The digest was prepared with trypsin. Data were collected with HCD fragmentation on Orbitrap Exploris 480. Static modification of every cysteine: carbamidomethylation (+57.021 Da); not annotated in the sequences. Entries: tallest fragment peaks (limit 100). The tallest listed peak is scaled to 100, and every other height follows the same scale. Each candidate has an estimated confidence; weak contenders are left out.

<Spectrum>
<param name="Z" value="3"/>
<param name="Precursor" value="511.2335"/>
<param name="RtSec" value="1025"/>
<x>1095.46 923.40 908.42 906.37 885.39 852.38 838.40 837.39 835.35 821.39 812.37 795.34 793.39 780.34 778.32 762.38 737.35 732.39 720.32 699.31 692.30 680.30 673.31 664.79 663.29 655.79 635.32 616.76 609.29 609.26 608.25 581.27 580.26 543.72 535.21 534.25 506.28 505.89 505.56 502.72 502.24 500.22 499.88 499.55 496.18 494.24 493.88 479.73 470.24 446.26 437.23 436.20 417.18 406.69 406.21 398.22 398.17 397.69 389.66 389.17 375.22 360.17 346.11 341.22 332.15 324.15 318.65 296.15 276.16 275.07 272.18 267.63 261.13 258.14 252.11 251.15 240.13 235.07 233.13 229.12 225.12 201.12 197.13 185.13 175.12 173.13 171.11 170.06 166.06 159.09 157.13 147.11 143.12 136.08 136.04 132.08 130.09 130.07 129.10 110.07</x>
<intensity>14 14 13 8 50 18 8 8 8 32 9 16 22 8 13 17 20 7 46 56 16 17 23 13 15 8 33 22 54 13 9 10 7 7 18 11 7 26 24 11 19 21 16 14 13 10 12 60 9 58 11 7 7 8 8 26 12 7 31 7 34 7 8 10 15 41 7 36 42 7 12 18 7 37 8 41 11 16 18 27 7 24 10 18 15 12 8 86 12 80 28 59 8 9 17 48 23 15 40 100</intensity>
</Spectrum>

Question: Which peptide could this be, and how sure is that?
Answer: WLHNEDQM(+31.99)AVEK
Confidence: 90%

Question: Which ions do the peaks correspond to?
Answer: imm(H) = 110.07, y(1)-H2O = 129.10, y(1)-NH3 = 130.09, internal-AV-CO = 143.12, y(1) = 147.11, imm(W) = 159.09, internal-AV = 171.11, internal-VE-CO = 201.12, internal-VE = 229.12, internal-M(+31.99)A = 235.07, internal-LH = 251.15, internal-HN = 252.11, y(2)-H2O = 258.14, b(4)-NH3++ = 267.63, a(2) = 272.18, y(2) = 276.16, b(5)-NH3++ = 332.15, y(6)-H2O++ = 360.17, y(3) = 375.22, b(6)-H2O++ = 389.17, b(6)-NH3++ = 389.66, b(6)++ = 398.17, b(3) = 437.23, y(4) = 446.26, internal-LHNE = 494.24, internal-HNED = 496.18, p-NH3+++ = 505.56, p-NH3+++ iso1 = 505.89, b(4)-NH3 = 534.25, b(8)-NH3++ = 535.21, b(8)++ = 543.72, y(10)-NH3++ = 608.25, y(5) = 609.29, y(10)++ = 616.76, b(5)-NH3 = 663.29, y(11)-NH3++ = 664.79, y(11)++ = 673.31, y(6)-NH3 = 720.32, y(6) = 737.35, b(6)-NH3 = 778.32, b(6) = 795.34, y(7)-NH3 = 835.35, y(7) = 852.38, b(7)-NH3 = 906.37, b(7) = 923.40, y(9) = 1095.46